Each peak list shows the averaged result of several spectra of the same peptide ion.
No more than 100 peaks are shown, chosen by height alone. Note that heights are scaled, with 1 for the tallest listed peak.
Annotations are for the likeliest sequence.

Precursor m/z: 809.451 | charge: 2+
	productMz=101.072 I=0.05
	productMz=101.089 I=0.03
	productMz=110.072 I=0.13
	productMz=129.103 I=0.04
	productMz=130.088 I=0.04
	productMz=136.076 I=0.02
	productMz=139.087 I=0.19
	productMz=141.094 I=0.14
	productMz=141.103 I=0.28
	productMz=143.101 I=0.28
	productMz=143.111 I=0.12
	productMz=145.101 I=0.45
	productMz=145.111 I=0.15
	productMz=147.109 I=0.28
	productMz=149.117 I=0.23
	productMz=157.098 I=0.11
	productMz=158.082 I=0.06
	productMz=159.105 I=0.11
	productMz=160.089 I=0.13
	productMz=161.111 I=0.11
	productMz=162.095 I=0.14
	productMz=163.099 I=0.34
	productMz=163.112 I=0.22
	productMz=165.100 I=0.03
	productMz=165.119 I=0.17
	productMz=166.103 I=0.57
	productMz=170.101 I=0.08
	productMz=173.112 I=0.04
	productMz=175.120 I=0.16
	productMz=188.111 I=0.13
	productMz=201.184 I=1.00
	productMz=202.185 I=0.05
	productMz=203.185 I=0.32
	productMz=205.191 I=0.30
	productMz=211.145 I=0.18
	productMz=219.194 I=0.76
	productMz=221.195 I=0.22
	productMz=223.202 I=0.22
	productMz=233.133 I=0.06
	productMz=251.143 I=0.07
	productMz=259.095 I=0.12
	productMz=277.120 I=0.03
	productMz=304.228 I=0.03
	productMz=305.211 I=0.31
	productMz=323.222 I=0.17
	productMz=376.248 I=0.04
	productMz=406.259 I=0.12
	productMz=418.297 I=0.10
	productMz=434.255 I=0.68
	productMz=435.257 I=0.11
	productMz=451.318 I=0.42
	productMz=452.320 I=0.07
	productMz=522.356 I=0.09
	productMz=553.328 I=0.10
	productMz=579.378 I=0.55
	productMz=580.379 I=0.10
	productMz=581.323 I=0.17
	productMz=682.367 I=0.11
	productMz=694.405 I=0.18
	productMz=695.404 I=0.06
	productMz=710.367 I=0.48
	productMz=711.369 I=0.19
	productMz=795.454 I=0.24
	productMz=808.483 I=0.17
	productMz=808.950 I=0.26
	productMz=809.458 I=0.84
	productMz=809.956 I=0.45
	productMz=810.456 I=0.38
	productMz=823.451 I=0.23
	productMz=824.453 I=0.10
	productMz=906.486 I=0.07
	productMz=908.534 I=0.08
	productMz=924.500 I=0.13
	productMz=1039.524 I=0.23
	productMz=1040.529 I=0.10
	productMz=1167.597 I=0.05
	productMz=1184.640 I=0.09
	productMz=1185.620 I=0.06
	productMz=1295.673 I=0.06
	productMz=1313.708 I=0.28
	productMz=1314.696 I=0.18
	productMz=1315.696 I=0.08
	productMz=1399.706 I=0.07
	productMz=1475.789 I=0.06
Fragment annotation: 451.318 is y1 | 522.356 is y2 | 579.378 is y3 | 694.405 is y4 | 795.454 is y5 | 908.534 is y6 | 1184.640 is y8 | 434.255 is b1 | 581.323 is b2 | 710.367 is b3 | 823.451 is b4 | 924.500 is b5 | 1039.524 is b6 | 906.486 is b5-H2O | 406.259 is a1 | 553.328 is a2 | 682.367 is a3 | 809.458 is parent^2+ | 305.211 is whole tag | 435.257 is b1 isotope | 452.320 is y1 isotope | 580.379 is y3 isotope | 695.404 is y4 isotope | 711.369 is b3 isotope | 809.956 is parent^2+ isotope | 810.456 is parent^2+ 2nd isotope | 824.453 is b4 isotope | 1040.529 is b6 isotope
Likeliest peptide: (itraq8)-EFEITN(deam)GAK(itraq8) (99%)
Mods: an iTRAQ 8-plex tag on the N-terminus, deamidation on N6 and an iTRAQ 8-plex tag on K9
Monoisotopic mass: 1616.8871 Da
Share of listed intensity explained: 41%
Source protein: Cold shock-like protein CspE (cspE, P0A972)
Location: 51-59
Organism: Escherichia coli

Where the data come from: Sample: Escherichia coli. Fragment ions were generated by HCD.